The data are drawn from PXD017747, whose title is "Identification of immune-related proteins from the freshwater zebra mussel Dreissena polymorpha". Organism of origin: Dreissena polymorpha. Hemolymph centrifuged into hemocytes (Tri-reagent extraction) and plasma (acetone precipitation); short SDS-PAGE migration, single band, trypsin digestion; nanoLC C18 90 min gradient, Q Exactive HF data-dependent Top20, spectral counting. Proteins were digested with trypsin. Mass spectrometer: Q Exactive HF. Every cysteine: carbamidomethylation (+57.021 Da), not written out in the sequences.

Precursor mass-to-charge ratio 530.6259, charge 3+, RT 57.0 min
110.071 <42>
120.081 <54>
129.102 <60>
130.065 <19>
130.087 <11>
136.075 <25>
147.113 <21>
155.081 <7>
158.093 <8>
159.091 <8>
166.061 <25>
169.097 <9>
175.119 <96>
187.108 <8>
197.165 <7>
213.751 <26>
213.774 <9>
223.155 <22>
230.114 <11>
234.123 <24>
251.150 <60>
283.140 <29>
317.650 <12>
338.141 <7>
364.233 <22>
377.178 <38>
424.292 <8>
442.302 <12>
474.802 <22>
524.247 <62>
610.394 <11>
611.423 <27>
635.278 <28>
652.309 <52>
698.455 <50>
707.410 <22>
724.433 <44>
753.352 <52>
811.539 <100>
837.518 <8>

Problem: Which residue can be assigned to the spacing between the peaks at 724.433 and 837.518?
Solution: With a residue mass of 113.084, leucine or isoleucine (L/I) matches the gap of 113.085.

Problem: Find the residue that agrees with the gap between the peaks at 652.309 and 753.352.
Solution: Peak-to-peak difference 101.043; matches threonine (T), residue mass 101.048.

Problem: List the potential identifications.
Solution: KLISPANLTQFSDR (confidence 99%)

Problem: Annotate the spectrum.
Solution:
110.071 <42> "n/a"
120.081 <54> "F immonium"
129.102 <60> "n/a"
130.065 <19> "n/a"
130.087 <11> "n/a"
136.075 <25> "n/a"
147.113 <21> "n/a"
155.081 <7> "n/a"
158.093 <8> "y1-NH3"
159.091 <8> "n/a"
166.061 <25> "n/a"
169.097 <9> "internal-PA"
175.119 <96> "y1"
187.108 <8> "n/a"
197.165 <7> "n/a"
213.751 <26> "n/a"
213.774 <9> "n/a"
223.155 <22> "n/a"
230.114 <11> "internal-TQ"
234.123 <24> "n/a"
251.150 <60> "n/a"
283.140 <29> "internal-PAN"
317.650 <12> "y5-H2O^2"
338.141 <7> "n/a"
364.233 <22> "n/a"
377.178 <38> "y3"
424.292 <8> "b4-H2O"
442.302 <12> "b4"
474.802 <22> "n/a"
524.247 <62> "y4"
610.394 <11> "b6"
611.423 <27> "n/a"
635.278 <28> "y5-NH3"
652.309 <52> "y5"
698.455 <50> "n/a"
707.410 <22> "b7-NH3"
724.433 <44> "b7"
753.352 <52> "y6"
811.539 <100> "n/a"
837.518 <8> "b8"

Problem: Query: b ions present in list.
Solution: b4, b6, b7 and b8.

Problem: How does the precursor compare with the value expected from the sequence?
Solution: Against the calculated m/z of 530.6264, the error is -0.9 ppm.